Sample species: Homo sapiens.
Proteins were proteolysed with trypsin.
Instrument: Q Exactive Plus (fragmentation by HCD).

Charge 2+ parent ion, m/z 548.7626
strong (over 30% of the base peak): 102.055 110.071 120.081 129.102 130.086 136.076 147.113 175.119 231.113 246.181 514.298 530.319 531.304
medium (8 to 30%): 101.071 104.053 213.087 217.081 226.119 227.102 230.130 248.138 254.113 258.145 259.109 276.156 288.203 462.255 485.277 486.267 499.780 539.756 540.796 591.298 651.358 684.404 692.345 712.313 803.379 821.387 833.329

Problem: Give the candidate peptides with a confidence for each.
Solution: QFETESEVK - confident

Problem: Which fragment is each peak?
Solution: 101.07 = a1, 102.06 = E immonium, 120.08 = F immonium, 129.10 = y1-H2O, 130.09 = y1-NH3, 147.11 = y1, 246.18 = y2, 248.14 = a2, 259.11 = b2-NH3, 462.26 = y4, 539.76 = p-H2O++, 591.30 = y5, 692.35 = y6, 803.38 = y7-H2O, 821.39 = y7, 833.33 = b7-H2O

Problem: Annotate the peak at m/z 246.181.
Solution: That's y2 at m/z 246.181, in other words the last 2 residues (VK), charge 1+.